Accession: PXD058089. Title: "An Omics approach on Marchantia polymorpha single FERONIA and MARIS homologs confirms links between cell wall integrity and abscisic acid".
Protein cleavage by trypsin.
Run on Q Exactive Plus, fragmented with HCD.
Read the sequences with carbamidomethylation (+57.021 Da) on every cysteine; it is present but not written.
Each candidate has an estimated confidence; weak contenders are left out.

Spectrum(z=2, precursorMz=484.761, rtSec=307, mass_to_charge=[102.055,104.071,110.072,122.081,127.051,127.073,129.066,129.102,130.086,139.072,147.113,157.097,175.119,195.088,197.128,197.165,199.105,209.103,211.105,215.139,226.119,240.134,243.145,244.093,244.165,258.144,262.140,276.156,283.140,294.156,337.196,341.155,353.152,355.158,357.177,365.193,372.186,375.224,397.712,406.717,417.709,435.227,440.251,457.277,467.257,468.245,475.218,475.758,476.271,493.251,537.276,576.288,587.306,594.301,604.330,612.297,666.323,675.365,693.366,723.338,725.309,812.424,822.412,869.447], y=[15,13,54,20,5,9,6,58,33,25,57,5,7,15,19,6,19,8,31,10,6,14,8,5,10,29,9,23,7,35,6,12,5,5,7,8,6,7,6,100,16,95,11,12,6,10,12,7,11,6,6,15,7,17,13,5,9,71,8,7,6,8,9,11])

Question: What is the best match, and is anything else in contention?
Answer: VGHAQTVEK (prob. 99%)

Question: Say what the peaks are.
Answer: 147.113 (y1); 276.156 (y2); 375.224 (y3); 476.271 (y4); 604.330 (y5); 675.365 (y6); 812.424 (y7); 406.717 (y7^2); 869.447 (y8); 435.227 (y8^2); 157.097 (b2); 294.156 (b3); 365.193 (b4); 493.251 (b5); 594.301 (b6); 693.366 (b7); 822.412 (b8); 130.086 (y1-NH3); 258.144 (y2-H2O); 587.306 (y5-NH3); 397.712 (y7-H2O^2); 576.288 (b6-H2O); 129.102 (a2); 337.196 (a4); 475.758 (precursor-H2O^2); 195.088 (GH internal); 209.103 (HA internal); 102.055 (imm E); 110.072 (imm H)

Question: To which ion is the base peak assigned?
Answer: The annotation at m/z 406.717 is y7^2, which stands for the last 7 residues (HAQTVEK), charge 2+.

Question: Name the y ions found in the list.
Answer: y1, y2, y3, y4, y5, y6, y7 and y8.

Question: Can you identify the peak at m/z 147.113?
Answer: The ion y1 accounts for m/z 147.113: the last residue (K), charge 1+.

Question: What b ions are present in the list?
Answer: b2, b3, b4, b5, b6, b7 and b8.